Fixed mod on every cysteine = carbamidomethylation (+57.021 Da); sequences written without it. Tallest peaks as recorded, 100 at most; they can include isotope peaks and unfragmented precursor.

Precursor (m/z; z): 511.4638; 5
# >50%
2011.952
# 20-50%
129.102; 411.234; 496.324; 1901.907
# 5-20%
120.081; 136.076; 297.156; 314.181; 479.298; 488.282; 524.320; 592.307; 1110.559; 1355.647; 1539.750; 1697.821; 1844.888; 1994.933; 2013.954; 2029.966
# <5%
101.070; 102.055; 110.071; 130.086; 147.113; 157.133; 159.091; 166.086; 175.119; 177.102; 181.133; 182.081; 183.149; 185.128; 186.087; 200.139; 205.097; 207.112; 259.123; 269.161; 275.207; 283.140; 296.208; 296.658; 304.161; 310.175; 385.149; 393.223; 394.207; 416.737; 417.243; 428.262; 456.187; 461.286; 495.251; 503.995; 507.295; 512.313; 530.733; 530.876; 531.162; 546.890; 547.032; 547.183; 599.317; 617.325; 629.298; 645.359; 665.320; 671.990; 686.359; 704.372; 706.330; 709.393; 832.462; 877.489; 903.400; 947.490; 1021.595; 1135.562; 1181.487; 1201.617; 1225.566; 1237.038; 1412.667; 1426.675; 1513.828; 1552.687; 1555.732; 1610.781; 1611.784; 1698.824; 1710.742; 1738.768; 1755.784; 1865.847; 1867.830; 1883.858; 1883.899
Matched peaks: 2011.952 y16-H2O, 1901.907 y15, 496.324 a5, 129.102 y1-H2O, 411.234 b4, 1697.821 y13, 314.181 b3, 2029.966 y16, 120.081 immonium F, 136.076 immonium Y, 1110.559 y8, 524.320 b5, 1844.888 y14, 297.156 b3-NH3, 1539.750 y11, 101.070 immonium Q, 394.207 b4-NH3, 147.113 y1, 704.372 y5, 1610.781 y12, 177.102 GF-CO internal, 1883.899 y15-H2O, 159.091 immonium W, 130.086 y1-NH3, 706.330 y10^2+, 102.055 immonium E, 416.737 y6^2+, 832.462 y6, 461.286 y3, 283.140 ANP internal, 186.087 AN internal, 393.223 b4-H2O, 1225.566 y9, 1698.824 y13 isotope, 200.139 b2, 275.207 y2, 947.490 y7, 205.097 GF internal, 686.359 y5-H2O, 507.295 b5-NH3, 709.393 b7, 1611.784 y12 isotope
Likeliest peptide: KANPIQGFSAKWDYDKNEWKK, 99%
Mods: none; Theoretical neutral mass: 2552.2812 Da; Precursor mass error: +0.6 ppm; Backbone bonds with an ion: 18 of 20; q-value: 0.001; From protein: Cytochrome c oxidase subunit 4 isoform 1, mitochondrial (Cox4i1, P19783); Order not shown by the fragments: K1-A2, N17-E18

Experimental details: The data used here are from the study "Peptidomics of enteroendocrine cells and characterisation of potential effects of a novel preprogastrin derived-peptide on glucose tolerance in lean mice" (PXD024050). The sample is from Mus musculus. A protease was not used on the sample before the peptides were measured. What were the spectra measured on? Q Exactive.